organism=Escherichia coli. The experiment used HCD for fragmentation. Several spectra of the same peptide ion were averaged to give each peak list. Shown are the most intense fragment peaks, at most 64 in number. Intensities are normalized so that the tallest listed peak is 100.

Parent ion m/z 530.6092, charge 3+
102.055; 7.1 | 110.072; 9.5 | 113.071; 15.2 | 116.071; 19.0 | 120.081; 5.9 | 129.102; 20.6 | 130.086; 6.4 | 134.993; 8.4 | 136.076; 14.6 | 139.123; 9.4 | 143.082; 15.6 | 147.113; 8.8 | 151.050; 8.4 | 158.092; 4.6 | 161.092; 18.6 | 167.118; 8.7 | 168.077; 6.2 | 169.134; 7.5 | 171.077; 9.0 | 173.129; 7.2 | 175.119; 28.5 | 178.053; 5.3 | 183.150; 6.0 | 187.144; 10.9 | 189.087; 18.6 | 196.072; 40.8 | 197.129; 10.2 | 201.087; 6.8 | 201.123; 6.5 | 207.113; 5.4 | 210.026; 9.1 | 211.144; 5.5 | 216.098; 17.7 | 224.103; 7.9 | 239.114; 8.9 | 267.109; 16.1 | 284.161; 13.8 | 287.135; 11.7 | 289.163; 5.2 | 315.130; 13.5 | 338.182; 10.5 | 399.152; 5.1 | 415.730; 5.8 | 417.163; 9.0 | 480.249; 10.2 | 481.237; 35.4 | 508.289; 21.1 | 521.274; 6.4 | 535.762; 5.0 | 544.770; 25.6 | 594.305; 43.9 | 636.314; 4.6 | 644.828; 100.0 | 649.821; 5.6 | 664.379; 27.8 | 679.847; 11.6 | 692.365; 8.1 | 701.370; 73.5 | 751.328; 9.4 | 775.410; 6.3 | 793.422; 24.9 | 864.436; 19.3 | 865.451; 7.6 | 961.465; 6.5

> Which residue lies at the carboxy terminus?
Arginine, R.

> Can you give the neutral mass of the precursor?
1588.806 Da, the result of (m/z minus 1.00728) times 3.

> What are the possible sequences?
* STLTVEEEQERLR [almost certain]

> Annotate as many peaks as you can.
y1	175.12
y6^2	415.73
y7^2	480.25
y8^2	544.77
y9^2	594.31
y10^2	644.83
y11^2	701.37
b2	189.09
y1-NH3	158.09
y8-H2O^2	535.76
y10-NH3^2	636.31
y11-H2O^2	692.37
b2-H2O	171.08
b3-H2O	284.16
a2	161.09
immonium E	102.06

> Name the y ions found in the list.
y1, y6, y7, y8, y9, y10 and y11.

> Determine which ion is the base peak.
That peak, m/z 644.828, is y10^2: the last 10 residues (TVEEEQERLR), charge 2+.